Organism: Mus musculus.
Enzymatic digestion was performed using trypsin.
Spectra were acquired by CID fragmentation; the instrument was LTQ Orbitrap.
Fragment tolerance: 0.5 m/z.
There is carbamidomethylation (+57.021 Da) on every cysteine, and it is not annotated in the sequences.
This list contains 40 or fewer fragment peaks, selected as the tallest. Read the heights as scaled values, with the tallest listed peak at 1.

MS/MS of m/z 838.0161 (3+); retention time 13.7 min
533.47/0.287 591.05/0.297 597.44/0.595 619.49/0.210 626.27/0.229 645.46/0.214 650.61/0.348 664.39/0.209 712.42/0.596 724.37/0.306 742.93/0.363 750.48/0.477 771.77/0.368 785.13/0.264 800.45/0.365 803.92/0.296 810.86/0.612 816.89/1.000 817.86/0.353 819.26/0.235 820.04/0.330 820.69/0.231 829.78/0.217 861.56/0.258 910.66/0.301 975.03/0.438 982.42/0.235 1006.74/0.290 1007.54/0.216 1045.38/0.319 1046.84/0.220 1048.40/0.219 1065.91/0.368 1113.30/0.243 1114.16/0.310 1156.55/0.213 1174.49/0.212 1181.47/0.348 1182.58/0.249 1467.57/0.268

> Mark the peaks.
597.44 y(4)+ | 712.42 y(5)+ +D | 1045.38 y(8)+ +AM(+15.99)D | 1174.49 y(9)+ +E | 803.92 y(13)++ | 861.56 y(14)++ +D | 1006.74 y(16)++ +YK | 1113.30 y(18)++ +PD | 771.77 y(19)+++ +S | 800.45 y(20)+++ +S | 591.05 b(10)++ | 1467.57 b(13)+ +SAE | 1048.40 b(9)-H2O+ | 1156.55 y(19)++ or y(9)-H2O+

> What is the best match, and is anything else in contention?
ISSPDYKDCNSAEAM(+15.99)DDFM(+15.99)KR [0.99]